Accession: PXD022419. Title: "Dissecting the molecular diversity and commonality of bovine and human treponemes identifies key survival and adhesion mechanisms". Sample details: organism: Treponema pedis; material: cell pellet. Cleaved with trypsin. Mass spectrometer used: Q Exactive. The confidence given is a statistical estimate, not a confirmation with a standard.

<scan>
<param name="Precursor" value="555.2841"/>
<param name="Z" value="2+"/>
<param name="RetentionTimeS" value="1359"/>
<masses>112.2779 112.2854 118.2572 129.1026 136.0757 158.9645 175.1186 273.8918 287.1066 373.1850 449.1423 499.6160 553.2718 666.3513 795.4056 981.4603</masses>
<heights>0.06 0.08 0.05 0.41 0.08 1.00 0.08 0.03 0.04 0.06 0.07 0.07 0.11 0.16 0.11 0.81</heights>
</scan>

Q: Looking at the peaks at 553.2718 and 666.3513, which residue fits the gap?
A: The distance between the peaks is 113.0795, which fits the residue mass of leucine or isoleucine (L/I), 113.0841.

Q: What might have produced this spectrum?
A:
1. KGEELYNTR	0.99

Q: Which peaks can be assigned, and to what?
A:
imm Y	136.08
y1	175.12
y3-NH3	373.19
y4	553.27
y5	666.35
y6	795.41
y8	981.46

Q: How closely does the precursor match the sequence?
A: With a calculated m/z of 555.2829, the error comes to +2.1 ppm.

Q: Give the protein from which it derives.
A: Elongation factor G (fusA, A0A1H9EMC1, Treponema bryantii), residues 338 to 346 (shared; other genes: 1).

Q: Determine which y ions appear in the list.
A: y1, y4, y5, y6 and y8.